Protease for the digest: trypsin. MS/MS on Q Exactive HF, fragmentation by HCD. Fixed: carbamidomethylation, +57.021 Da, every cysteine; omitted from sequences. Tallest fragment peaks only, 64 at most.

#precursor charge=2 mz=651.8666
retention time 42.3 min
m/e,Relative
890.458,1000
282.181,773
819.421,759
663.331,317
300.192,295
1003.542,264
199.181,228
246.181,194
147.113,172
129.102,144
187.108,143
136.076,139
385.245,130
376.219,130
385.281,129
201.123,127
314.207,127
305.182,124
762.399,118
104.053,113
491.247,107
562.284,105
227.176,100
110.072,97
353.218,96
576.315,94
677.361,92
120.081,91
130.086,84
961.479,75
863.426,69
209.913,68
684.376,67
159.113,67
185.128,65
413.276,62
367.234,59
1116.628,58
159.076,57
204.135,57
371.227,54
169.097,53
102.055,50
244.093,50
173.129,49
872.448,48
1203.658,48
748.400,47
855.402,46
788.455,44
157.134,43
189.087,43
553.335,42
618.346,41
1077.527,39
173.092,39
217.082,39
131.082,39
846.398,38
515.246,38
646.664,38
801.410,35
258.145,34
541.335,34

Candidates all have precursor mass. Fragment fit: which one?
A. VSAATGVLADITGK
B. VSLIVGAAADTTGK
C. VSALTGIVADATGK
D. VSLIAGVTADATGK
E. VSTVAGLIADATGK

Option D. Matched ions (b and y): 7 for A, 11 for B, 11 for C, 17 for D and 10 for E.

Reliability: 0.99
Matched peaks: 147.113 y1, 204.135 y2, 305.182 y3, 376.219 y4, 491.247 y5, 562.284 y6, 663.331 y7, 762.399 y8, 819.421 y9, 890.458 y10, 1003.542 y11, 1116.628 y12, 1203.658 y13, 187.108 b2, 300.192 b3, 413.276 b4, 541.335 b6, 129.102 y1-18, 130.086 y1-17, 801.410 y9-18, 872.448 y10-18, 169.097 b2-18, 282.181 b3-18, 159.113 a2, 385.281 a4, 131.082 int. TG-28, 157.134 int. IA-28, 159.076 int. TG, 173.092 int. TA, 173.129 int. SL-28, 185.128 int. IA, 199.181 int. LI-28, 201.123 int. SL, 227.176 int. LI, 258.145 int. GVT, 314.207 int. SLI, 385.245 int. SLIA